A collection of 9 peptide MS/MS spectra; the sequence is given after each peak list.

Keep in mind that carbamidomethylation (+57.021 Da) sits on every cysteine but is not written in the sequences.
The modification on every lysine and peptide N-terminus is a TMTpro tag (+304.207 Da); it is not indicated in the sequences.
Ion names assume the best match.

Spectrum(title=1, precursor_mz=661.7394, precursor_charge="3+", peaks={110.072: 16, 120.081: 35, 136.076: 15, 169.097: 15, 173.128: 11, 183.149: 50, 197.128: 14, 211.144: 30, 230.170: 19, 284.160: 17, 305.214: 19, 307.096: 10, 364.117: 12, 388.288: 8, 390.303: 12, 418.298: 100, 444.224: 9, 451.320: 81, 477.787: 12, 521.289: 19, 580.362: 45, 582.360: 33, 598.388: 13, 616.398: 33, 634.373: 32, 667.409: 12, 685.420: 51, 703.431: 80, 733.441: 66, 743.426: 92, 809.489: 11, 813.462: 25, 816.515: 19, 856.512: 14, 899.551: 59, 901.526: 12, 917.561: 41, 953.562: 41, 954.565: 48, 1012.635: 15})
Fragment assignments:
* 451.32 = y1
* 580.36 = y2
* 743.43 = y3
* 856.51 = y4
* 953.56 = y5
* 418.30 = b1
* 616.40 = b3
* 703.43 = b4
* 816.52 = b5
* 917.56 = b6
* 598.39 = b3-H2O
* 685.42 = b4-H2O
* 899.55 = b6-H2O
* 1012.64 = b7-H2O
* 390.30 = a1
* 183.15 = int. LP-CO
* 211.14 = int. LP
* 136.08 = Imm-Y
* 305.21 = cleaved tag
* 954.57 = y5 M+1
Top hit: LPTSITLPIYEK - near certain, 99%
Error: +0.7 ppm
Precursor neutral mass: 1982.196 Da

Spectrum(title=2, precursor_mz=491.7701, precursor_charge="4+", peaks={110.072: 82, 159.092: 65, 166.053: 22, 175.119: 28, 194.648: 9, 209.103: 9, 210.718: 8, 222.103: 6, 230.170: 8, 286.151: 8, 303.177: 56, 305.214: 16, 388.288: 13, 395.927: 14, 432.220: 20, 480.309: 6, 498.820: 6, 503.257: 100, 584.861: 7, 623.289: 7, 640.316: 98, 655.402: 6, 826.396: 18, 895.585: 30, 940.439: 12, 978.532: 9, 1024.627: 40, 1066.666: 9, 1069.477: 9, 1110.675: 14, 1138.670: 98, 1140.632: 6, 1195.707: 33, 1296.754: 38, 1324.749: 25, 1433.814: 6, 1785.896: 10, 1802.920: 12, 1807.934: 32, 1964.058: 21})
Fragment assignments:
* 175.12 = y1
* 303.18 = y2
* 432.22 = y3
* 503.26 = y4
* 640.32 = y5
* 826.40 = y6
* 940.44 = y7
* 1069.48 = y8
* 895.59 = b3
* 1024.63 = b4
* 1138.67 = b5
* 1324.75 = b6
* 286.15 = y2-NH3
* 623.29 = y5-NH3
* 1110.68 = a5
* 1296.75 = a6
* 1964.06 = precursor
* 209.10 = int. HA
* 110.07 = Imm-H
* 159.09 = Imm-W
* 305.21 = cleaved tag
Top hit: TGKENWHAEQR - near certain, 99%
Error: -0.4 ppm
Precursor neutral mass: 1963.051 Da

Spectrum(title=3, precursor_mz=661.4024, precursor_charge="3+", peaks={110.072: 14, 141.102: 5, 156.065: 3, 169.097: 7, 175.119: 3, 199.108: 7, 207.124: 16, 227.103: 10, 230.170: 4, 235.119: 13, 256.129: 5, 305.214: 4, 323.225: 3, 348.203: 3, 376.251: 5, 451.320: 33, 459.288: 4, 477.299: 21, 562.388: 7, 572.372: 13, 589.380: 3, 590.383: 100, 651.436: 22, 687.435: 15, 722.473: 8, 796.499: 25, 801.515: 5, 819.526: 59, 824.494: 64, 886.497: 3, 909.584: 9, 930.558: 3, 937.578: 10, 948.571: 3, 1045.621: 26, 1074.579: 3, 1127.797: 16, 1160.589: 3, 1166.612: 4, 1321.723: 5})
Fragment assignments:
* 451.32 = y1
* 651.44 = y3
* 722.47 = y4
* 819.53 = y5
* 948.57 = y6
* 1045.62 = y7
* 376.25 = b1
* 477.30 = b2
* 590.38 = b3
* 687.44 = b4
* 824.49 = b5
* 937.58 = b6
* 801.52 = y5-H2O
* 930.56 = y6-H2O
* 459.29 = b2-H2O
* 572.37 = b3-H2O
* 562.39 = a3
* 796.50 = a5
* 909.58 = a6
* 141.10 = int. PA-CO
* 169.10 = int. PA
* 199.11 = int. PE-CO
* 207.12 = int. PH-CO
* 227.10 = int. PE
* 235.12 = int. PH
* 256.13 = int. PAS
* 348.20 = int. IPH
* 110.07 = Imm-H
* 305.21 = cleaved tag
Top hit: ATIPHLPEPASIK - near certain, 99%
Error: -0.2 ppm
Precursor neutral mass: 1981.185 Da

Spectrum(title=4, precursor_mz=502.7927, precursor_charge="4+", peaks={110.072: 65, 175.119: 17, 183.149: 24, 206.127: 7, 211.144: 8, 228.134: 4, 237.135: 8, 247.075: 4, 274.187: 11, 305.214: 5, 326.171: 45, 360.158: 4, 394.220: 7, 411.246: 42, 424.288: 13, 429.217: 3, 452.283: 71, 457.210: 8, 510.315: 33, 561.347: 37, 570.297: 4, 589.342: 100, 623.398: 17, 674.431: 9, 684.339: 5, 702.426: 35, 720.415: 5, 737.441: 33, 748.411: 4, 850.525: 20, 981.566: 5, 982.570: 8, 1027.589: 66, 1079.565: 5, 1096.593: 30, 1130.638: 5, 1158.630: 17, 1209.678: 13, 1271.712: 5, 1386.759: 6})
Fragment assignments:
* 175.12 = y1
* 274.19 = y2
* 411.25 = y3
* 206.13 = y3++
* 510.32 = y4
* 623.40 = y5
* 737.44 = y6
* 850.53 = y7
* 981.57 = y8
* 1096.59 = y9
* 1209.68 = y10
* 452.28 = b1
* 589.34 = b2
* 702.43 = b3
* 1027.59 = b6
* 1158.63 = b7
* 1271.71 = b8
* 394.22 = y3-NH3
* 720.42 = y6-NH3
* 1079.57 = y9-NH3
* 424.29 = a1
* 561.35 = a2
* 674.43 = a3
* 1130.64 = a7
* 183.15 = int. LP-CO
* 211.14 = int. LP
* 228.13 = int. LN
* 237.14 = int. VH
* 247.08 = int. DM
* 326.17 = int. PLD
* 360.16 = int. LDM
* 457.21 = int. PLDM
* 570.30 = int. PLDML
* 684.34 = int. PLDMLN
* 110.07 = Imm-H
* 305.21 = cleaved tag
Top hit: FHLPLDMLNLVHVR - near certain, 99%
Error: +0.2 ppm
Precursor neutral mass: 2007.142 Da

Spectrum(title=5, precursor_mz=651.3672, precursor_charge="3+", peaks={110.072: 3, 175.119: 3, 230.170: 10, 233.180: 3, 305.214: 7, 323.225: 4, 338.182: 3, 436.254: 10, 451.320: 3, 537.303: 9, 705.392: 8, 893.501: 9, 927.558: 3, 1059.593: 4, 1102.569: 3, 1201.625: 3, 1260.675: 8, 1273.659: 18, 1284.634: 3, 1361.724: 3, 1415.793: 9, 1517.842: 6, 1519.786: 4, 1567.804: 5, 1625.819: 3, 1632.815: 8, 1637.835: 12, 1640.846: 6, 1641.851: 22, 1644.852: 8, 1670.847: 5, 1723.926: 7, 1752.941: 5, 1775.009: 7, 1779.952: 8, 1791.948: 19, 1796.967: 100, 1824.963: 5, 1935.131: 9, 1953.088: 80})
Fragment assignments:
* 451.32 = y1
* 893.50 = y6
* 1415.79 = y11
* 436.25 = b1
* 537.30 = b2
* 705.39 = b4
* 1059.59 = b7
* 305.21 = cleaved tag
Top hit: MTPAPTRPSGSNK - very likely, 90%
Error: -0.4 ppm
Precursor neutral mass: 1951.080 Da

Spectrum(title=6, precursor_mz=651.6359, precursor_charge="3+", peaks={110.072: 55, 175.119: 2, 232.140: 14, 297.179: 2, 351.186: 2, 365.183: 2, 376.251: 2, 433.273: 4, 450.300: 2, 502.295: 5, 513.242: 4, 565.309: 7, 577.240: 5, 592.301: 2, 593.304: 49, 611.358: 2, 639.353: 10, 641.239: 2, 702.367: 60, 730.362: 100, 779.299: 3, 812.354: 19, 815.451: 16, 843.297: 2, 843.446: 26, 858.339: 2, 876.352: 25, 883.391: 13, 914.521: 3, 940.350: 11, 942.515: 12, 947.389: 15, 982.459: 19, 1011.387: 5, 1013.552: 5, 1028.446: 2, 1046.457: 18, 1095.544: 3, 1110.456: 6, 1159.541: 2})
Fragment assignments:
* 175.12 = y1
* 232.14 = y2
* 641.24 = y5
* 843.30 = y7
* 940.35 = y8
* 1011.39 = y9
* 1110.46 = y10
* 376.25 = b1
* 433.27 = b2
* 593.30 = b3
* 730.36 = b4
* 843.45 = b5
* 942.52 = b6
* 1013.55 = b7
* 577.24 = y5-CH4SO
* 779.30 = y7-CH4SO
* 876.35 = y8-CH4SO
* 947.39 = y9-CH4SO
* 1046.46 = y10-CH4SO
* 1159.54 = y11-CH4SO
* 565.31 = a3
* 702.37 = a4
* 815.45 = a5
* 914.52 = a6
* 110.07 = Imm-H
Top hit: AGCHIVAPSDM(ox)M(ox)DGR - near certain, 99%
Error: -0.8 ppm
Precursor neutral mass: 1951.886 Da

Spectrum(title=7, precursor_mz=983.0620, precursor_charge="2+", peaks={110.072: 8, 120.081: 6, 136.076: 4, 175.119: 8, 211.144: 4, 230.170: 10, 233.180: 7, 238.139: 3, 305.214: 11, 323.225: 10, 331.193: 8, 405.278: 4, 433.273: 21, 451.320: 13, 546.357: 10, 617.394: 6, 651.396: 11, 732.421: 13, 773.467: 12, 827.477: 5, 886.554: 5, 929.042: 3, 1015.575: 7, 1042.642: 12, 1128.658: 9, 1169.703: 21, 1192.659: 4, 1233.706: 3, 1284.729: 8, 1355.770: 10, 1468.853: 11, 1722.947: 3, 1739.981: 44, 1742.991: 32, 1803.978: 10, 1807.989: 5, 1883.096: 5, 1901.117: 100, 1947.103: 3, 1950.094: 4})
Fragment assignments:
* 175.12 = y1
* 773.47 = y6
* 886.55 = y7
* 1233.71 = y10
* 433.27 = b1
* 546.36 = b2
* 617.39 = b3
* 732.42 = b4
* 1192.66 = b8
* 1169.70 = y10-CH4SO
* 1284.73 = y11-CH4SO
* 1355.77 = y12-CH4SO
* 1468.85 = y13-CH4SO
* 1015.58 = b7-CH4SO
* 1128.66 = b8-CH4SO
* 405.28 = a1
* 120.08 = Imm-F
* 305.21 = cleaved tag
Top hit: QLADTM(ox)VLPIIQFR - near certain, 99%
Error: +0.2 ppm
Precursor neutral mass: 1964.109 Da

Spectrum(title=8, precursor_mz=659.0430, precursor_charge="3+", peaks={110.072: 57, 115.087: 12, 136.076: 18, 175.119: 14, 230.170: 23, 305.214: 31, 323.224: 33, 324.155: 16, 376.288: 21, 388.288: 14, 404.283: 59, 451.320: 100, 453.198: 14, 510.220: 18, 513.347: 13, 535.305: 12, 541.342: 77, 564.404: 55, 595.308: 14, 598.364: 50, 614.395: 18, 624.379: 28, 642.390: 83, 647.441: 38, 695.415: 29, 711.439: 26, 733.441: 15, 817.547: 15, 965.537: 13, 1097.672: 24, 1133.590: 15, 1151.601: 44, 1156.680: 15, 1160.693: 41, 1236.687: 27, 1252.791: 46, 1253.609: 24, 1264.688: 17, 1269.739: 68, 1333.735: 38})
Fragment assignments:
* 451.32 = y1
* 564.40 = y2
* 711.44 = y3
* 1236.69 = y8
* 1333.74 = y9
* 404.28 = b1
* 541.34 = b2
* 642.39 = b3
* 965.54 = b6
* 1151.60 = b8
* 1264.69 = b9
* 647.44 = y3-CH4SO
* 817.55 = y5-CH4SO
* 1269.74 = y9-CH4SO
* 624.38 = b3-H2O
* 1133.59 = b8-H2O
* 376.29 = a1
* 513.35 = a2
* 614.40 = a3
* 324.16 = int. PPE
* 453.20 = int. PPEE
* 510.22 = int. PPEEG
* 110.07 = Imm-H
* 305.21 = cleaved tag
Top hit: VHTPPEEGLM(ox)LK - near certain, 99%
Error: -1.7 ppm
Precursor neutral mass: 1974.107 Da

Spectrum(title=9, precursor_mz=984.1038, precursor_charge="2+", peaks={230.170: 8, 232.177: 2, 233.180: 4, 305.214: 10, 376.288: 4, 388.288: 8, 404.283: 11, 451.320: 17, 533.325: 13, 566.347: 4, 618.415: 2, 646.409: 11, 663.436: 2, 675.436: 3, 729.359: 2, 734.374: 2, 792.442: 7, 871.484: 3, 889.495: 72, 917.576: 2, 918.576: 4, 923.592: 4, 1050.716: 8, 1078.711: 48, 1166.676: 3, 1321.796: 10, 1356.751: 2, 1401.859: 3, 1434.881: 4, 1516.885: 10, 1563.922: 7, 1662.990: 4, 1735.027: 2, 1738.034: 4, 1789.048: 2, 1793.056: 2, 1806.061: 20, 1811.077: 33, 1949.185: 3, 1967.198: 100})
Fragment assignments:
* 451.32 = y1
* 566.35 = y2
* 792.44 = y4
* 889.50 = y5
* 1321.80 = y6
* 1434.88 = y7
* 1563.92 = y8
* 404.28 = b1
* 533.33 = b2
* 646.41 = b3
* 1078.71 = b4
* 1401.86 = b7
* 1516.89 = b8
* 871.48 = y5-H2O
* 376.29 = a1
* 618.42 = a3
* 1050.72 = a4
* 1967.20 = precursor
* 675.44 = int. EIK
* 305.21 = cleaved tag
Top hit: VEIKPPEDK - near certain, 99%
Error: +0.5 ppm
Precursor neutral mass: 1966.193 Da

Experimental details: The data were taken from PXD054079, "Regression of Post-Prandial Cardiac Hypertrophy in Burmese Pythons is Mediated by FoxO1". The analysed material came from Python bivittatus. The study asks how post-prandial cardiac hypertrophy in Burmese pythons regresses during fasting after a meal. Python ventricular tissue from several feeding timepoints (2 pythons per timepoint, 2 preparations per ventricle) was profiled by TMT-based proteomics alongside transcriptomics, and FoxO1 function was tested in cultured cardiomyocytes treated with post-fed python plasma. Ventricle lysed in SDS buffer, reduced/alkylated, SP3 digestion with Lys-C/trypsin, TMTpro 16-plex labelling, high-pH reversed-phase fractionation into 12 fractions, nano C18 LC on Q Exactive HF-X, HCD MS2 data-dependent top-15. The proteins underwent trypsin digestion. The instrument used was Q Exactive HF-X. Fragment peaks have been charge-reduced to 1+ wherever their charge could be determined.